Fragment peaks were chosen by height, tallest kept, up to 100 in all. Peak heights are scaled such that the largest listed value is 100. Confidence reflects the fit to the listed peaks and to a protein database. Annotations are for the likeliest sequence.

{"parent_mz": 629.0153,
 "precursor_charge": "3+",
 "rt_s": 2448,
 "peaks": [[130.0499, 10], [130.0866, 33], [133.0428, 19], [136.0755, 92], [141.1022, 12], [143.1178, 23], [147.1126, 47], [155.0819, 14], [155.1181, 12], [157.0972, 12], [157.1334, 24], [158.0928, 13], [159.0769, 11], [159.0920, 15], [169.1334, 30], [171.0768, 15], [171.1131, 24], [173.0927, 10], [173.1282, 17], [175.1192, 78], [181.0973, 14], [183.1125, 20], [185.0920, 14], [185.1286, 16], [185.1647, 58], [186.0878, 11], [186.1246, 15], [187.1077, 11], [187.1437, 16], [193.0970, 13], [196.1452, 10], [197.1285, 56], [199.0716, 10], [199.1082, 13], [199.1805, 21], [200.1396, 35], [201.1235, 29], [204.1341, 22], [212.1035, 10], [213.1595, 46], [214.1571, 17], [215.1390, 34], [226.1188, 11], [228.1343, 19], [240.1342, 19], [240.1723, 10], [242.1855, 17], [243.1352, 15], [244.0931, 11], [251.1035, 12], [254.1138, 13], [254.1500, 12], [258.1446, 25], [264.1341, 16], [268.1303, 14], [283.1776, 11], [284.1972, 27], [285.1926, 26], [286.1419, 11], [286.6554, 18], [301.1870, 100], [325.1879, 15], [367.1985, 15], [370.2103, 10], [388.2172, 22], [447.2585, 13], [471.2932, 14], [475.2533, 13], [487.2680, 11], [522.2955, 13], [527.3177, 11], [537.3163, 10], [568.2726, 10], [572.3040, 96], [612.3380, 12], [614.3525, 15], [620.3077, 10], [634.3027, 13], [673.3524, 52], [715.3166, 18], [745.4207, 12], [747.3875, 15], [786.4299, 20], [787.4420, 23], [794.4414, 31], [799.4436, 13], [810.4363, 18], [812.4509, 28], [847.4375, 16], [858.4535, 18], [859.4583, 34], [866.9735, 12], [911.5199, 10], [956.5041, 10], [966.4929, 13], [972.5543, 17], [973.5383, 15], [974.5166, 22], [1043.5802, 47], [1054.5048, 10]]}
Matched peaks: 147.1126 is y1, 204.1341 is y2, 301.1870 is y3, 388.2172 is y4, 475.2533 is y5, 572.3040 is y6, 286.6554 is y6^2, 673.3524 is y7, 786.4299 is y8, 974.5166 is y10, 157.0972 is b1, 285.1926 is b2, 527.3177 is b4, 614.3525 is b5, 812.4509 is b7, 911.5199 is b8, 130.0866 is y1-NH3, 186.1246 is y2-H2O, 187.1077 is y2-NH3, 283.1776 is y3-H2O, 370.2103 is y4-H2O, 956.5041 is y10-H2O, 794.4414 is b7-H2O, 447.2585 is b8-H2O^2, 268.1303 is int(SPT-H2O), 286.1419 is int(SPT)
First choice: [Carbamidomethyl]-VKLESPTVSTLTPSSPGK [high]
Modified residues: carbamidomethylation on the N-terminus
Precursor mass error: +1.9 ppm
Matched intensity: 31%
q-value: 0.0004
Source protein: Pyrroline-5-carboxylate reductase 2 (PYCR2, Q96C36)
Protein's organism: Homo sapiens

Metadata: The sample under study is from Homo sapiens. Experimental condition: strain: VM-CUB-1; material: cultured cells; genotype: empty vector control; health: urothelial carcinoma; medium: DMEM GlutaMAX with 10% fetal calf serum. enzyme=trypsin. Mass spectrometer: Q Exactive. Fragmentation method: HCD.